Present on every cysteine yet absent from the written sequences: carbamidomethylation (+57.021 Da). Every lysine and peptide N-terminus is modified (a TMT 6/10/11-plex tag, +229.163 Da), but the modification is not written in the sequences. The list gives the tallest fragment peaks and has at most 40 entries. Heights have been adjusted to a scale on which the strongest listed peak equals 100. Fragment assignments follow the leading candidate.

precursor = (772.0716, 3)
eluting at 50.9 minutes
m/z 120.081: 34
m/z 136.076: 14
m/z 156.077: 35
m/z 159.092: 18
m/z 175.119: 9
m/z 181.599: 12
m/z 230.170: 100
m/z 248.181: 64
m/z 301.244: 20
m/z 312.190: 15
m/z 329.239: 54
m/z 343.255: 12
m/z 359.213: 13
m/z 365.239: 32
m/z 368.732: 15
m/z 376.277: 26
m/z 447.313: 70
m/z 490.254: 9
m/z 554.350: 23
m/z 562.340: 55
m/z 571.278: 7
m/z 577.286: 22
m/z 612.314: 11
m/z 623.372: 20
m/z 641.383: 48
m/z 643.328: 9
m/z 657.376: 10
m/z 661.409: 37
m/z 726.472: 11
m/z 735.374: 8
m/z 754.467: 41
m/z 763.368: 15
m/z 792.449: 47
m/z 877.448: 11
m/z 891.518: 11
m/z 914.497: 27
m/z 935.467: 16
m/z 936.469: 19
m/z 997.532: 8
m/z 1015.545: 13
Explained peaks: y1 +K (376.277), y2 +A (447.313), y3 +D (562.340), y4 +V (661.409), y5 +M (792.449), y6 +V (891.518), b1 +V (329.239), b3 +PQ (554.350), b4 +S (641.383), b5 +I (754.467), b6 +C (914.497), b7 +T (1015.545), b4-H2O (623.372), b7-H2O (997.532), a1 (301.244), a5 (726.472), immonium F (120.081), whole tag (230.170)
Possible peptides:
1. VPQSICTM[Oxidation]FNVMVDAK, 99%
Formula: C95[13C]8H170N22[15N]2O29S3
Monoisotopic mass: 2313.1937 Da
Mass error: -0.3 ppm
Bond coverage: 12 of 15
Source protein: Calcium-dependent secretion activator 1 (Cadps, Q62717)
Position in protein: 1066-1081
Taxon: Rattus norvegicus
Neutral mass: 2313.193 Da
Stretches of unproven order: P2-Q3, M8-N10

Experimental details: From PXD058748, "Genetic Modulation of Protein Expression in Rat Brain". This sample is of Rattus norvegicus origin. Protease: trypsin. Measured on Orbitrap Fusion (HCD).